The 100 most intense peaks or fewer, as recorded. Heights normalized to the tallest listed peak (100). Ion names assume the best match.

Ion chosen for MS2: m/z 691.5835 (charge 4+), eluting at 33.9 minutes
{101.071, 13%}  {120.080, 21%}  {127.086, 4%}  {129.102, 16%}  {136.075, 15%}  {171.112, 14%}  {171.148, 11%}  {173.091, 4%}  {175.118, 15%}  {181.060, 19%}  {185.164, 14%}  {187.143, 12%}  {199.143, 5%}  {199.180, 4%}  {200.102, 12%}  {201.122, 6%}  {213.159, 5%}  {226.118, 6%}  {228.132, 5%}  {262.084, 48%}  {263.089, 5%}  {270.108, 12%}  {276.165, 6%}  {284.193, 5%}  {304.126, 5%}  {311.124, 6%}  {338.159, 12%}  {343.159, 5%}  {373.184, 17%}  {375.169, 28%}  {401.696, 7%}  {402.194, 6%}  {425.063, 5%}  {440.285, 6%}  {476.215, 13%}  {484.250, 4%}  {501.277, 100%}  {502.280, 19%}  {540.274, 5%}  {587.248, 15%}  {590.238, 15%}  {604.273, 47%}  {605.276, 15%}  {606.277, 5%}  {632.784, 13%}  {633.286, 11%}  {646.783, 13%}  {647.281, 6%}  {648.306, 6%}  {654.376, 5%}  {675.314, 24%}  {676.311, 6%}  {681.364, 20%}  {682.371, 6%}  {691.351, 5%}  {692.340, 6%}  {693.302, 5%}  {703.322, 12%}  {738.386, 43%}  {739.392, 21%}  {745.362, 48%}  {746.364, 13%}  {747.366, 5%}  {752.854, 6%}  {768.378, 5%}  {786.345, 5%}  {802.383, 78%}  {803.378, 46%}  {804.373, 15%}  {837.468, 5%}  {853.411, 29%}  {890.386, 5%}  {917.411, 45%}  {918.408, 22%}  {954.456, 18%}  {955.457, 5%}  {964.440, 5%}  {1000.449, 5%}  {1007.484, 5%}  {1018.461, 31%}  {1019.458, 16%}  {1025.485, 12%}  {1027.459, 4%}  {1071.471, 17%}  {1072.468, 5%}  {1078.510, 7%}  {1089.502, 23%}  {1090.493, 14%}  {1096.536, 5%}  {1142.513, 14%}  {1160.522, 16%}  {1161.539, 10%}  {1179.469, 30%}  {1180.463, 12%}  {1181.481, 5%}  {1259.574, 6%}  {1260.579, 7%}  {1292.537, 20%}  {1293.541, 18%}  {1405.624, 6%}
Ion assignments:
  175.12 y1+ +R
  276.17 y2+ +T
  501.28 y4+ +PQ
  648.31 y5+ +M[Oxidation]
  745.36 y6+ +P
  373.18 y6++
  802.38 y7+ +G
  401.70 y7++
  917.41 y8+ +D
  1018.46 y9+ +T
  1089.50 y10+ +A
  1160.52 y11+ +A
  1179.47 b12+
  1292.54 b13+ +I
  1405.62 b14+ +L
  484.25 y4-NH3+
  681.36 y6-CH4SO+
  738.39 y7-CH4SO+
  853.41 y8-CH4SO+
  954.46 y9-CH4SO+
  1000.45 y9-H2O+
  1071.47 y10-H2O+
  1096.54 y11-CH4SO+
  1142.51 y11-H2O+
  200.10 internal GAA
  228.13 internal GGI
  270.11 internal DGP
  284.19 internal GIL
  343.16 internal DGGI
  101.07 imm Q
  402.19 y7++ 13C
  502.28 y4+ 13C
  682.37 y6-CH4SO+ 13C
  739.39 y7-CH4SO+ 13C
  746.36 y6+ 13C
  747.37 y6+ 13C2
  918.41 y8+ 13C
  955.46 y9-CH4SO+ 13C
  1019.46 y9+ 13C
  1072.47 y10-H2O+ 13C
  1180.46 b12+ 13C
  1293.54 b13+ 13C
Peptide call: NMITGAAQM[Dioxidation]DGGILVVAATDGPM[Oxidation]PQTR
ID confidence: low
Other contenders: NM[Dioxidation]ITGAAQMDGGILVVAATDGPM[Oxidation]PQTR (very low)
The peaks do not settle the modification site.
From protein: Elongation factor Tu-B (tufB, Q9KUZ6)
Position in protein: 91-117
Species: Vibrio cholerae
Observed mass: 2762.305 Da

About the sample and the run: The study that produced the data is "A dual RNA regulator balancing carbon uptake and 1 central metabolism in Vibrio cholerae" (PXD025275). The sample analysed here came from Vibrio cholerae O1 biovar El Tor str. N16961. Sample conditions: material: cell lysate immunoprecipitate; genotype: wild type with empty vector control; treatment: anti-FLAG pull-down; medium: LB; time: mid-log phase. Enzyme used for proteolysis: trypsin. Mass spectrometer: Q Exactive Plus. Fragmentation method: HCD.